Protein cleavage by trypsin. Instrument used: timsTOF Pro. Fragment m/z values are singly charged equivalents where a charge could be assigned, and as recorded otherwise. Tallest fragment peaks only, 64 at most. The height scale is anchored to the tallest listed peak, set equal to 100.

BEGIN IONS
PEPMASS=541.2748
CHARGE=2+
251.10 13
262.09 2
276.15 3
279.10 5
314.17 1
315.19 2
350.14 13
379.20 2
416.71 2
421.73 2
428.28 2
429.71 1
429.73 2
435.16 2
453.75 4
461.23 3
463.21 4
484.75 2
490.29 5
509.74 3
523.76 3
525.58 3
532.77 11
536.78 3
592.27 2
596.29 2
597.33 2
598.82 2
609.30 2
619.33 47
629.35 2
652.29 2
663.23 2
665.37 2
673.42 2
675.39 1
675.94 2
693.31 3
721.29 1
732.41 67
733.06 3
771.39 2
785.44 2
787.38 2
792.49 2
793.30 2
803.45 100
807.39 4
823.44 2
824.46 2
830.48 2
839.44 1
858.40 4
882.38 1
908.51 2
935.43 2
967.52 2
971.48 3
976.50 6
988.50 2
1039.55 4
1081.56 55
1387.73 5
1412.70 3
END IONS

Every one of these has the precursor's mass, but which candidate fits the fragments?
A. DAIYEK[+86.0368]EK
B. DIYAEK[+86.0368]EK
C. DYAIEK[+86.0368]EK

C fits best. Matched b and y ions: 5 for A, 5 for B and 9 for C.

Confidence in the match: very likely
Peak assignments: y2+ 276.15, y3+ 490.29, y4+ 619.33, y5+ 732.41, y6+ 803.45, b2+ 279.10, b3+ 350.14, b5+ 592.27, b7+ 935.43, y6-H2O+ 785.44, a2+ 251.10, int. AIE 314.17